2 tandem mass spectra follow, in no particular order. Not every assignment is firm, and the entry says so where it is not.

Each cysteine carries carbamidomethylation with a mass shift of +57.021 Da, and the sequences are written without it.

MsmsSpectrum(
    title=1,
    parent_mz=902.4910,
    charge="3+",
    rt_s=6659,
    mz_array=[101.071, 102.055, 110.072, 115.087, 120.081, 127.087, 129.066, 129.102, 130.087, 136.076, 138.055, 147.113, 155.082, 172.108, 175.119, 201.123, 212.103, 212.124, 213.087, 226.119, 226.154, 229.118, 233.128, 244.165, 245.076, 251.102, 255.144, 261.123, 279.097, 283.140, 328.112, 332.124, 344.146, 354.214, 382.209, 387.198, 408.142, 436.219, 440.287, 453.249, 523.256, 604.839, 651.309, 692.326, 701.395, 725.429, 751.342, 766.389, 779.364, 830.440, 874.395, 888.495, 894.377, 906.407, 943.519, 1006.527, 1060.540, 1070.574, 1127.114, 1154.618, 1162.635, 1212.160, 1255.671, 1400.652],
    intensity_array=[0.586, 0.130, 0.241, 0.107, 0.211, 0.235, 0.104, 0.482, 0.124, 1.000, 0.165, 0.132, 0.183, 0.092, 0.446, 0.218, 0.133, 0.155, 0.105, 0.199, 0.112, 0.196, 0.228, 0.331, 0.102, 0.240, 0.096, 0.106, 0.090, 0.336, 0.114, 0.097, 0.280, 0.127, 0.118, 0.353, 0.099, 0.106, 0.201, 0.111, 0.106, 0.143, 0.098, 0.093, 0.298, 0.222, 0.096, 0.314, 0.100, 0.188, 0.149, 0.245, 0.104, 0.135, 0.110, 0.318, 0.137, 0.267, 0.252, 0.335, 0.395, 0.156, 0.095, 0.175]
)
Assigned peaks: 175.119 -> y1+, 701.395 -> y7+, 830.440 -> y8+, 943.519 -> y9+, 1154.618 -> y11+, 1255.671 -> y12+, 1006.527 -> y19++, 1070.574 -> y20++, 1127.114 -> y21++, 1162.635 -> y22++, 1212.160 -> y23++, 155.082 -> b2+, 283.140 -> b3+, 382.209 -> b4+, 453.249 -> b5+, 604.839 -> b12++, 436.219 -> b5-NH3+, 127.087 -> a2+, 255.144 -> a3+, 354.214 -> a4+, 101.071 -> imm. Q, 102.055 -> imm. E
Candidates:
1. GPQVALKGSRVDIETPNLEGTLTGPR - confident
Modifications: none
Calculated monoisotopic mass: 2704.4508 Da
Explained intensity: 39%
Bond coverage: 13 of 25
Organism: Homo sapiens

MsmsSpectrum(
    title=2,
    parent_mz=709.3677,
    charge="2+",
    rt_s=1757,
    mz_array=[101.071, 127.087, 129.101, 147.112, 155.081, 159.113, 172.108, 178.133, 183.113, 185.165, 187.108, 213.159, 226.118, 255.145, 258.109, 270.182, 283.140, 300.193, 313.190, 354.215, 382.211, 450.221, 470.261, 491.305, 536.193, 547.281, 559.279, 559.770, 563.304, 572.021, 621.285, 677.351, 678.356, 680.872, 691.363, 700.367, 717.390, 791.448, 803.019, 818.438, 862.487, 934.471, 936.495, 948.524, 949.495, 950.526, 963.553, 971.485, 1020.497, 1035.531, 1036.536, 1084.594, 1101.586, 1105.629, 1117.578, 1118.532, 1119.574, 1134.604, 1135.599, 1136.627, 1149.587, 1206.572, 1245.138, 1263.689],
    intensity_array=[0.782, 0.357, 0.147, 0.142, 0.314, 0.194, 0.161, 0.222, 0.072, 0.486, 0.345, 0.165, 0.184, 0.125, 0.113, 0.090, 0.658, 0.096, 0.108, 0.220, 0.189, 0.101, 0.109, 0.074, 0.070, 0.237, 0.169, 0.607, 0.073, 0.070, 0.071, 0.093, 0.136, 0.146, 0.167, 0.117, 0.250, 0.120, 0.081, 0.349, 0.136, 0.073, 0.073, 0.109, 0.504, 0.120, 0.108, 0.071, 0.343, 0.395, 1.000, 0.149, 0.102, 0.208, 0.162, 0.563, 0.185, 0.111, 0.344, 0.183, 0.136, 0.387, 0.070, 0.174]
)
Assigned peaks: 147.112 -> y1+, 450.221 -> y4+, 563.304 -> y5+, 677.351 -> y6+, 1035.531 -> y10+, 1134.604 -> y11+, 155.081 -> b2+, 283.140 -> b3+, 382.211 -> b4+, 129.101 -> y1-H2O+, 1117.578 -> y11-NH3+, 949.495 -> b10-H2O+, 127.087 -> a2+, 255.145 -> a3+, 354.215 -> a4+, 700.367 -> precursor-NH3++, 101.071 -> imm. Q, 678.356 -> y6+ isotope, 1036.536 -> y10+ isotope, 1135.599 -> y11+ isotope
Candidates:
1. GPQVSSALNLDTSK as its M+1 isotope - likely
2. GPQVSSALN[Deamidated]LDTSK - unlikely
Organism: Homo sapiens

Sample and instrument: Derived from Homo sapiens. The digest was prepared with trypsin. Fragmentation used: HCD.